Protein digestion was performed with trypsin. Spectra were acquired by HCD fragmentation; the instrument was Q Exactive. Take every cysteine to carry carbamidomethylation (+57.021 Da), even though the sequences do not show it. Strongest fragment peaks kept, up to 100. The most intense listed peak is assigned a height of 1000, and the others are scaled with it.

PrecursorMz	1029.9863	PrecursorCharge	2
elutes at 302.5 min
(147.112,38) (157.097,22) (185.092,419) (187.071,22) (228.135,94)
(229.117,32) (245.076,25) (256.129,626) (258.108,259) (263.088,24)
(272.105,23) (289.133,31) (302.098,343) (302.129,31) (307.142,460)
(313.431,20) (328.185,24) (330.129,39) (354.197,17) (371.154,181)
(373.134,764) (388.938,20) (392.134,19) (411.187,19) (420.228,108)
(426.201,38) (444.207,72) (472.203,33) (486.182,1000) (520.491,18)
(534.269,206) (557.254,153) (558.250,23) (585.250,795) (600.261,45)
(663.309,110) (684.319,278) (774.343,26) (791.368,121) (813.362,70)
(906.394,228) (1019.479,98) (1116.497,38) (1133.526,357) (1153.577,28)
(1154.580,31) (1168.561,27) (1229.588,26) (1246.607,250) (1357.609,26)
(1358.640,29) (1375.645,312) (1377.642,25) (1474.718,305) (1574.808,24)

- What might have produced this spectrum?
  [+42.0106]-AAADDVVELNLDQENICK, firm, 99%

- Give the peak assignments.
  {"147.112": "y1+ +K", "307.142": "y2+ +C", "420.228": "y3+ +I", "534.269": "y4+ +N", "663.309": "y5+ +E", "791.368": "y6+ +Q", "906.394": "y7+ +D", "1019.479": "y8+ +L", "1133.526": "y9+ +N", "1246.607": "y10+ +L", "1375.645": "y11+ +E", "1474.718": "y12+ +V", "185.092": "b2+ +[+42.0106]-AA", "256.129": "b3+ +A", "371.154": "b4+ +D", "486.182": "b5+ +D", "585.250": "b6+ +V", "684.319": "b7+ +V", "813.362": "b8+ +E", "1153.577": "b11+ +LNL", "289.133": "y2-H2O+", "774.343": "y6-NH3+", "1116.497": "y9-NH3+", "1229.588": "y10-NH3+", "157.097": "a2+", "228.135": "a3+", "557.254": "a6+", "187.071": "int(AD)", "229.117": "int(VE)", "258.108": "int(QE)", "302.098": "int(ADD)", "328.185": "int(VVE)", "330.129": "int(DDV)", "373.134": "int(DQE)", "1154.580": "b11+ iso1"}

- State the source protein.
  glucose-6-phosphate 1-epimerase (TRIADDRAFT_54524, B3RSA1, Trichoplax adhaerens), residues 2 to 19.

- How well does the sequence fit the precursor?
  Since the calculated m/z is 1029.9861, the error works out to +0.2 ppm.

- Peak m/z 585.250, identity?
  m/z: 585.250 | Ion: b6+ | Description: the first 6 residues (AAADDV), charge 1+

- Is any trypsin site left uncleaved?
  Zero missed sites.